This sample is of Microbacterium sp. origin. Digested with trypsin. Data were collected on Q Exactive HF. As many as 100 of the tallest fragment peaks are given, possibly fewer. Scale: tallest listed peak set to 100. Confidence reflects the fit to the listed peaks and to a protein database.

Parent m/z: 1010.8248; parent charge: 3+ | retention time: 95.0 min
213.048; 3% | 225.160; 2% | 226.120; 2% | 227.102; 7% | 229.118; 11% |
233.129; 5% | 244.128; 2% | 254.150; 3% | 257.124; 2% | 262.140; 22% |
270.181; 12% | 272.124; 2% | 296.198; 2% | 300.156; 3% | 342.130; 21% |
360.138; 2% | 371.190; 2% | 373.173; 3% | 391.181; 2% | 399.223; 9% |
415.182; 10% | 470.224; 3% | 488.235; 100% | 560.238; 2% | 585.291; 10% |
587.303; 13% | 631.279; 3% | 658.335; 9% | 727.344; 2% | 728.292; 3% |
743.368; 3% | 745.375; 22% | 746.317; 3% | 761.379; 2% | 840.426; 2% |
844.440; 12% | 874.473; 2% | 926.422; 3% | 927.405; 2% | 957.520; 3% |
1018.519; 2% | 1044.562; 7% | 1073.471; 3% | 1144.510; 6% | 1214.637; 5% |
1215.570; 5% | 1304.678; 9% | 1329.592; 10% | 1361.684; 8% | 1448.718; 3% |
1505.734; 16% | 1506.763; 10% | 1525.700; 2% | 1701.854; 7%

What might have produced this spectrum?
AVVEADPEDFAANPVGSGPYSLVSAVPEDK
Estimated confidence: 99%

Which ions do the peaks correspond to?
- 227.102: internal PE
- 229.118: internal VE
- 244.128: y2-H2O
- 254.150: internal PVG
- 257.124: internal AAN
- 262.140: y2
- 270.181: b3
- 300.156: internal VEA
- 342.130: internal DPE
- 373.173: y3-H2O
- 391.181: y3
- 399.223: b4
- 415.182: internal VEAD
- 470.224: y4-H2O
- 488.235: y4
- 560.238: internal PEDFA
- 585.291: b6
- 587.303: y5
- 658.335: y6
- 745.375: y7
- 844.440: y8
- 926.422: b9
- 957.520: y9
- 1044.562: y10
- 1073.471: b10
- 1144.510: b11
- 1215.570: b12
- 1304.678: y12
- 1329.592: b13
- 1361.684: y13
- 1448.718: y14
- 1505.734: y15
- 1525.700: b15
- 1701.854: y17

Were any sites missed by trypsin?
Missed cleavages: none.

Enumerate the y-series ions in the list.
y2, y3, y4, y5, y6, y7, y8, y9, y10, y12, y13, y14, y15 and y17.

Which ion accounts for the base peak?
At m/z 488.235: y4, corresponding to the last 4 residues (PEDK), charge 1+.